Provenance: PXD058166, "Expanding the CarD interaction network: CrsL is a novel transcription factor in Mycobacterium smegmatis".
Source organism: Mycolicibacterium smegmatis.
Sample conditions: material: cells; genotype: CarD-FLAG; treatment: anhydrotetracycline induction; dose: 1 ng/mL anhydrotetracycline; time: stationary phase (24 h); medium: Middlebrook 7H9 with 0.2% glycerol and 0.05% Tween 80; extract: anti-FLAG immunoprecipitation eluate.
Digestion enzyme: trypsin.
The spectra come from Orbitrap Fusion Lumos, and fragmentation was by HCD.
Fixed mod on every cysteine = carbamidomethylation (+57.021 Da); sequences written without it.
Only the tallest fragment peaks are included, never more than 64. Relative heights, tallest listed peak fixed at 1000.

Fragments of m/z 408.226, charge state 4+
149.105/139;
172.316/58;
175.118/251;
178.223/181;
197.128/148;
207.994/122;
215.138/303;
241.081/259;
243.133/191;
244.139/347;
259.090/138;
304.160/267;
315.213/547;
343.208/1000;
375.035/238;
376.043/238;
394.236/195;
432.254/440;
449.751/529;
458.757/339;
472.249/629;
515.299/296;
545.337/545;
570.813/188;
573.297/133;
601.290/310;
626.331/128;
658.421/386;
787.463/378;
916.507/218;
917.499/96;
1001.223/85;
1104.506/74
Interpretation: RSVEELEELLKER (confident, 99%)
Calculated mass: 1628.8733 Da
Explained intensity: 84%
Bonds covered: 11 of 12
Organism: Mycolicibacterium smegmatis
Residues the ladder does not order: R1-S2
Interpreted peaks:
175.118	y_1+
304.160	y_2+
432.254	y_3+
545.337	y_4+
658.421	y_5+
787.463	y_6+
394.236	y_6++
916.507	y_7+
458.757	y_7++
515.299	y_8++
244.139	b_2+
343.208	b_3+
472.249	b_4+
601.290	b_5+
449.751	y_7-H2O++
570.813	y_9-H2O++
315.213	a_3+
573.297	a_5+
215.138	int. EL-CO
241.081	int. EE-H2O
243.133	int. EL
259.090	int. EE